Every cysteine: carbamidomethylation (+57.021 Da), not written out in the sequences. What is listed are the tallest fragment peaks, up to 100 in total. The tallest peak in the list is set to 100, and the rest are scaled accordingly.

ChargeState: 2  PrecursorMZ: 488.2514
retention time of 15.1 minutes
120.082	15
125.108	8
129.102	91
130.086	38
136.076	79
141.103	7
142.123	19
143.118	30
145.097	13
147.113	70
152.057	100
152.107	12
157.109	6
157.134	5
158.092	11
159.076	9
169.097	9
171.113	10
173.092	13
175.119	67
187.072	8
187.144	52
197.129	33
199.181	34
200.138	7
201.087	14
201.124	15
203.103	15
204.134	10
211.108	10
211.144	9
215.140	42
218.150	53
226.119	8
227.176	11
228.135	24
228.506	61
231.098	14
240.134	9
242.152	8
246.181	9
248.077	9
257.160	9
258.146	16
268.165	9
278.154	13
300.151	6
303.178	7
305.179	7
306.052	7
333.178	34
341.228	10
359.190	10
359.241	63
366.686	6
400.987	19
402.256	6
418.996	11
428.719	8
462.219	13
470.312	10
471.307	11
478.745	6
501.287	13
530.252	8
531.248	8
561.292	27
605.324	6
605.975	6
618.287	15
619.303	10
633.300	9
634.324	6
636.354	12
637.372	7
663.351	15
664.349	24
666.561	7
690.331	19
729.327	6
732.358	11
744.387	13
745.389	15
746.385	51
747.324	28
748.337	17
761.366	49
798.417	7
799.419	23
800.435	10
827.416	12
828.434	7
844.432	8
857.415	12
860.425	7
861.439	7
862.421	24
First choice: LTAEVEN(+0.98)AK, 0.99
PTMs: deamidation on N7; Precursor mass error: -3.9 ppm; Intensity explained: 31%; Backbone bonds with an ion: 8 of 8; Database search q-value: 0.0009; Stretches of unproven order: none
Peak assignments: 129.10: y1-H2O, 130.09: y1-NH3, 147.11: y1, 187.14: a2, 197.13: b2-H2O, 200.14: y2-H2O, 201.12: y2-NH3, 215.14: b2, 218.15: y2, 268.17: b3-H2O, 333.18: y3, 462.22: y4, 561.29: y5, 690.33: y6, 761.37: y7, 862.42: y8

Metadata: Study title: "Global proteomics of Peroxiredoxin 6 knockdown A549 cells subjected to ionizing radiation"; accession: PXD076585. Sample source (organism): Homo sapiens. The study asks which proteome changes make Peroxiredoxin 6 (PRDX6) knockdown A549 lung cancer cells more sensitive to ionizing-radiation-induced cell death. Cells were given PRDX6 knockdown, 4 Gy ionizing radiation, or both, and profiled by global proteomics. Cells lysed in TEAB/SDC, reduced with TCEP, alkylated with iodoacetamide, trypsin-digested, SDC removed with TFA, desalted; 500 ng on a PepMap C18 nanoLC, 100 min gradient, Orbitrap Exploris 480, DDA Top40 with HCD. The proteins were cleaved with trypsin. Spectra were recorded on Orbitrap Exploris 480 using HCD fragmentation.